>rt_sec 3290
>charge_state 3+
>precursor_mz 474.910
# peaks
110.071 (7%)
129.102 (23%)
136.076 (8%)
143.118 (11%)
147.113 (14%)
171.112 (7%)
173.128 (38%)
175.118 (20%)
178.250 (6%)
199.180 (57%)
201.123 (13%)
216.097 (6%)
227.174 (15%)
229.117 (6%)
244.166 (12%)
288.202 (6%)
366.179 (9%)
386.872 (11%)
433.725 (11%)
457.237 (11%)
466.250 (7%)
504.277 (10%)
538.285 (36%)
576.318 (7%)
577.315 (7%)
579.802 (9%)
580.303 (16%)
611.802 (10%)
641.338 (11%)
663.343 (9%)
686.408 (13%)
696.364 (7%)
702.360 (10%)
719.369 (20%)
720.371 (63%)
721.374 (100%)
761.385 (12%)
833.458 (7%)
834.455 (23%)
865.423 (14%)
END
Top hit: SIM[Oxidation]PLSHHESIR
Certainty: 99%
Modifications: oxidation on M3 | Monoisotopic mass: 1421.7085 Da | Backbone bonds with an ion: 7 of 11 | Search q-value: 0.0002 | Precursor neutral mass: 1421.708 Da
What each peak is: 110.071 (immonium H), 173.128 (a2), 175.118 (y1), 201.123 (b2), 288.202 (y2), 504.277 (y4), 538.285 (y9(2+)), 579.802 (y10-64(2+)), 611.802 (y10(2+)), 641.338 (y5), 865.423 (y7)

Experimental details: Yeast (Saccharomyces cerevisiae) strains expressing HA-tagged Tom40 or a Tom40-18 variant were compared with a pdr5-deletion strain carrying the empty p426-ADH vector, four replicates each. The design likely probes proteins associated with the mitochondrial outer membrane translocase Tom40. The sample: organism: Saccharomyces cerevisiae. Peptides were produced with trypsin as the protease. These are HCD spectra.